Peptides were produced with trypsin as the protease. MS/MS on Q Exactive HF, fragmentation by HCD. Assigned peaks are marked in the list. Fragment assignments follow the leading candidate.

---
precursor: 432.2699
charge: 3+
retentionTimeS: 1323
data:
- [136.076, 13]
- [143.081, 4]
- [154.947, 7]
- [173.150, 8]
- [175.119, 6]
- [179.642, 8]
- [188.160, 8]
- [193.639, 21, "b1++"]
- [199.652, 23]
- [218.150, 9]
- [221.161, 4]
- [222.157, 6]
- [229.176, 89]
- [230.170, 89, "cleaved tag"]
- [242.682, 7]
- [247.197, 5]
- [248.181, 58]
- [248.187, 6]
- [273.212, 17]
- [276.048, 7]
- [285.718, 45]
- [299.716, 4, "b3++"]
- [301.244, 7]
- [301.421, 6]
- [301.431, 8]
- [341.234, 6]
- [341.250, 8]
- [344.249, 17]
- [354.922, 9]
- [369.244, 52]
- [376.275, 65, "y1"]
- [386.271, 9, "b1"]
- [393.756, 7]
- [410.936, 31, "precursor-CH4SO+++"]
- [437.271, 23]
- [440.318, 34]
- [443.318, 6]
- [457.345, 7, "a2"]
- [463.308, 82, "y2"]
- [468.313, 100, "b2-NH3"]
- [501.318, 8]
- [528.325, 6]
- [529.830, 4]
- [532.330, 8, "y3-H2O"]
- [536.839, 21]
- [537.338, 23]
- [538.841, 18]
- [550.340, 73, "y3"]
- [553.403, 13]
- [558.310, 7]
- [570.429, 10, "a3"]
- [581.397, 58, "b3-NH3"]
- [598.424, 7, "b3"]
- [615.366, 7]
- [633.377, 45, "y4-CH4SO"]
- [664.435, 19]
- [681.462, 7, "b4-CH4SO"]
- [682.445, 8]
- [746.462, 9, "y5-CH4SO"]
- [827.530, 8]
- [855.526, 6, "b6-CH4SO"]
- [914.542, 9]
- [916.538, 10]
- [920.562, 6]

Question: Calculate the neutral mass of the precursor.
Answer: Using (m/z − 1.00728) × 3, the mass is 1293.788 Da.

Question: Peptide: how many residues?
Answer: Length: 7 residues.

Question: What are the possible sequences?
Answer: (+229.16)-RVLM(+15.99)SSK(+229.16)
ID confidence: secure

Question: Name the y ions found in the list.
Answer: y1, y2 and y3.